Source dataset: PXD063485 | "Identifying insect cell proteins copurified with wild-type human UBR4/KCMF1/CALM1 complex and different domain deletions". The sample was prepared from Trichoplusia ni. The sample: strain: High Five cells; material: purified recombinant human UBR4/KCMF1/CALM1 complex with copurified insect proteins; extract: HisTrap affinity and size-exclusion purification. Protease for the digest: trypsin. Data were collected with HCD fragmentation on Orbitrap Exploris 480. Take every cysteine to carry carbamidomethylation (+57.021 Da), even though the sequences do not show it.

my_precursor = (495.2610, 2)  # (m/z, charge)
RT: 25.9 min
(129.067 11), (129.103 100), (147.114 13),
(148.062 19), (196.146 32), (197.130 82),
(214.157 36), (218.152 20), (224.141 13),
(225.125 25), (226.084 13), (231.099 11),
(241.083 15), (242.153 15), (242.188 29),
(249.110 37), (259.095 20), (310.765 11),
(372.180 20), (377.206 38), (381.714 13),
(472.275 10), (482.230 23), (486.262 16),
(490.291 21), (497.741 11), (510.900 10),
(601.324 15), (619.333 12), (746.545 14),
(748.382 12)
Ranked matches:
1) QLEELKTE (confidence 99%)
Mods: none
Backbone bonds with an ion: 6 of 7
Cleavage: one end was not made by the enzyme
Stretches of unproven order: Q1-L2
Peak identities:
ion	m/z
y1	148.062
y2	249.110
y3	377.206
y4	490.291
y5	619.333
y6	748.382
b2	242.153
y2-H2O	231.099
y5-H2O	601.324
b2-H2O	224.141
b2-NH3	225.125
b4-H2O	482.230
a2	214.157
precursor-H2O^2+	486.262
internal EE-H2O	241.083
internal LK	242.188
internal EE	259.095
internal LEE	372.180